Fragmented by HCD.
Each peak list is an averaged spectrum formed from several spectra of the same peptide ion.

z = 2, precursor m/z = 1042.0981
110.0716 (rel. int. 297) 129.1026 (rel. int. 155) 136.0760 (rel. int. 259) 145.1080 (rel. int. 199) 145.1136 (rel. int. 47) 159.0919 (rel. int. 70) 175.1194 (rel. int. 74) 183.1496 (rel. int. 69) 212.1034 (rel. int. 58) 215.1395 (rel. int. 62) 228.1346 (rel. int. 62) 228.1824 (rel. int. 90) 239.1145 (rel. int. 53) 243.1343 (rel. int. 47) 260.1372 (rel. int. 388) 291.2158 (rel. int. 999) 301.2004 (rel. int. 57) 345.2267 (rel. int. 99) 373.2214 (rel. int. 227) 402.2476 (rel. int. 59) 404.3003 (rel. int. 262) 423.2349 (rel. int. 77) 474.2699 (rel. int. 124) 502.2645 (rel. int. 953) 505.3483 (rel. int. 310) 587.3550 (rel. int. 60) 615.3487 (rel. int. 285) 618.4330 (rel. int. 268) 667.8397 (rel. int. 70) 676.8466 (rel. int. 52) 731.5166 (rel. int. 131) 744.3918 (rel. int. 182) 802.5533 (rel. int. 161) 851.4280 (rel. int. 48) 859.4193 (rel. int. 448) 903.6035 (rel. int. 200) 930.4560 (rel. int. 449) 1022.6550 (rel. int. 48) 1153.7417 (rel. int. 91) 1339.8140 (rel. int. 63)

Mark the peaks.
110.0716	imm(H)
145.1080	cleaved tag
215.1395	int. LT
239.1145	int. HT
243.1343	int. IE
260.1372	b1
291.2158	y1
345.2267	a2
373.2214	b2
404.3003	y2
423.2349	int. AIHT
474.2699	a3
502.2645	b3
505.3483	y3
587.3550	a4
615.3487	b4
618.4330	y4
667.8397	b11-H2O²⁺
676.8466	b11²⁺
731.5166	y5
744.3918	b5
802.5533	y6
859.4193	b6
903.6035	y7
930.4560	b7
1022.6550	y8-H2O
1153.7417	y9
1339.8140	y11

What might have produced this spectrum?
(+144.10)-DIEIEDAIHTAILTLK(+144.10)
Confidence in the match: 0.99